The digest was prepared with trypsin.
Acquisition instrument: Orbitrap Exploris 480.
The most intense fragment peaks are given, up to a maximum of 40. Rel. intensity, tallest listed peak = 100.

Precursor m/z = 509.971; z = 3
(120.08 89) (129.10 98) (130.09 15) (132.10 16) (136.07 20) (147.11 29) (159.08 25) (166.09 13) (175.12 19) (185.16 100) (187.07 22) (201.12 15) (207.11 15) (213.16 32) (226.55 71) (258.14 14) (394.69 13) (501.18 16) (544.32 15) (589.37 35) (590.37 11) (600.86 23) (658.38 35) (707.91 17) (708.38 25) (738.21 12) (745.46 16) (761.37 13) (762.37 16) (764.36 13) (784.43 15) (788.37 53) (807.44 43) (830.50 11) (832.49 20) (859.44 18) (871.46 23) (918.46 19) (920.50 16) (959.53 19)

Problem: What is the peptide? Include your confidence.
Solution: LVDLKEKELALEK (0.99)

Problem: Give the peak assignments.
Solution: 147.11 y1; 830.50 y7; 544.32 y9++; 600.86 y10++; 658.38 y11++; 707.91 y12++; 213.16 b2; 129.10 y1-H2O; 130.09 y1-NH3; 258.14 y2-H2O; 185.16 a2

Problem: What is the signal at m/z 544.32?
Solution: m/z 544.32 is due to y9++, that is, the last 9 residues (KEKELALEK), charge 2+.

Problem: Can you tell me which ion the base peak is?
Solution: m/z 185.16 is labelled a2, which refers to the first 2 residues (LV), charge 1+, minus CO.

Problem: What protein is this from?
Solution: Adenylosuccinate synthetase (purA, H9UDX1), residues 147 to 159.